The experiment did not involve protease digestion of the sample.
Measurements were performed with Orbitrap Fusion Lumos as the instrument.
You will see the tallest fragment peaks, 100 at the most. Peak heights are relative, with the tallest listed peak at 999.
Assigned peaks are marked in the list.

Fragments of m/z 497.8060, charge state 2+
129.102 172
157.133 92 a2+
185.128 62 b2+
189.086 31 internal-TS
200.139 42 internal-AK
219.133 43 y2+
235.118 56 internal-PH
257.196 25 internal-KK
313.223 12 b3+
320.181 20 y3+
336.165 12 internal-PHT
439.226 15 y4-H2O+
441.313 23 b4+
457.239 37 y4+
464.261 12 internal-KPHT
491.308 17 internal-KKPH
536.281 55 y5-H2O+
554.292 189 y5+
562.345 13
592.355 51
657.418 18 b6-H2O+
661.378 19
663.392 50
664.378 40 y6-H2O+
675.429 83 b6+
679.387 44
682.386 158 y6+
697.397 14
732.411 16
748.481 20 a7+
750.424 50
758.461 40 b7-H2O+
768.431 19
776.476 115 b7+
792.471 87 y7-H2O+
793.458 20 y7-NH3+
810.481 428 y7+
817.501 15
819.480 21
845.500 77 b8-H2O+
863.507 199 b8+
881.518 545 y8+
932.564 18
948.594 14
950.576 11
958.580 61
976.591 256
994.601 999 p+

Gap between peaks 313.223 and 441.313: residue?
The interval measures 128.090 and matches lysine (K), residue mass 128.095.

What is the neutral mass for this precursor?
Subtract 1.00728 from the m/z and multiply the result by 2: 993.597 Da.

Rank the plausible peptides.
#1 LAKKPHTSL, probability 99%

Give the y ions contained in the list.
y2, y3, y4, y5, y6, y7 and y8.